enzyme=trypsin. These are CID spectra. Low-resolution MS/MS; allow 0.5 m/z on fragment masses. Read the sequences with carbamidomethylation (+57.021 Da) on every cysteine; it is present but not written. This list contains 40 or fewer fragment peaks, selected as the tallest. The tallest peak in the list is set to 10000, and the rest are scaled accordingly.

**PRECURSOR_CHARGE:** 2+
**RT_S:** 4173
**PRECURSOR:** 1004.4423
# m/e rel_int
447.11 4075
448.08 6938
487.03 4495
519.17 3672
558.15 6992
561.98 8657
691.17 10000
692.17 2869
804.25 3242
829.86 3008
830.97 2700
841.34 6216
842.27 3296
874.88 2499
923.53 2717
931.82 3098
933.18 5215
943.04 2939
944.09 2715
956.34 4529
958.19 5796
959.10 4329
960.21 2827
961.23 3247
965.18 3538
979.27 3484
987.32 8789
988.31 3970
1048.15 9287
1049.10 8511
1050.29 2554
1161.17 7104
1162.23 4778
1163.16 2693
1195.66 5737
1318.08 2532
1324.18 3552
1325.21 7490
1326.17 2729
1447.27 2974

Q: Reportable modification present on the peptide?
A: No reportable modification.

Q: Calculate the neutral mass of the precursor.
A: The value is 2006.870 Da, the product of (m/z − 1.00728) and 2.

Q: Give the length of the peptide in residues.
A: It contains 16 residues.

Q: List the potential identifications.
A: YYGGNEYIDEIENLCR [firm, 99%]

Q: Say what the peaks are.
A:
y3 +LCR 448.08
y4 +N 561.98
y5 +E 691.17
y6 +I 804.25
y7 +E 933.18
y8 +D 1048.15
y9 +I 1161.17
y10 +Y 1324.18
y14^2 841.34
b8-NH3 943.04
y5+i 692.17
y9+i 1162.23

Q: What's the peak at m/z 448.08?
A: m/z 448.08 is due to y3, that is, the last 3 residues (LCR), charge 1+.

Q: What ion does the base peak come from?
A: m/z 691.17 is y5: the last 5 residues (ENLCR), charge 1+.